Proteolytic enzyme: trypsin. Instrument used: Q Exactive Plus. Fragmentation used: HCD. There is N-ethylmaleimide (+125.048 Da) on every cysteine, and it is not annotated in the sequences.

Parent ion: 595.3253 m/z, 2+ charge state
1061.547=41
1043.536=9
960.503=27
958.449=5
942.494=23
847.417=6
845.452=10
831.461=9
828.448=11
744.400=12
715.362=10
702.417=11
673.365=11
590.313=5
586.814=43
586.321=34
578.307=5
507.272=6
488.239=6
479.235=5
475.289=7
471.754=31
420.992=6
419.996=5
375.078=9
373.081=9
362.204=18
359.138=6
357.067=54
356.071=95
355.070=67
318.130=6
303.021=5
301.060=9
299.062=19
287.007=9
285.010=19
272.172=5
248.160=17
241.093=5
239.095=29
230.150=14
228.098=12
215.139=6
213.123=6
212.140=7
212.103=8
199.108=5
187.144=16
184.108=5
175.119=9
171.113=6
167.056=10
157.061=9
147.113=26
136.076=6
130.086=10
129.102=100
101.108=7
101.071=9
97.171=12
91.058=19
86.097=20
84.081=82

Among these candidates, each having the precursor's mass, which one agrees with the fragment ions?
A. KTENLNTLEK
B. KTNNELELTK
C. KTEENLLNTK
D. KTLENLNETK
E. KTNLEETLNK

C fits best.

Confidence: almost certain, 99%
Peak annotations: 147.113 y1 +K, 248.160 y2 +T, 362.204 y3 +N, 475.289 y4 +L, 702.417 y6 +NL, 831.461 y7 +E, 960.503 y8 +E, 1061.547 y9 +T, 230.150 b2 +KT, 488.239 b4 +EE, 715.362 b6 +NL, 828.448 b7 +L, 942.494 b8 +N, 471.754 b8^2, 1043.536 b9 +T, 129.102 y1-H2O, 130.086 y1-NH3, 212.140 b2-H2O, 213.123 b2-NH3, 101.108 a1, 586.321 parent-H2O^2, 586.814 parent-NH3^2, 84.081 immonium K-NH3, 86.097 immonium L/I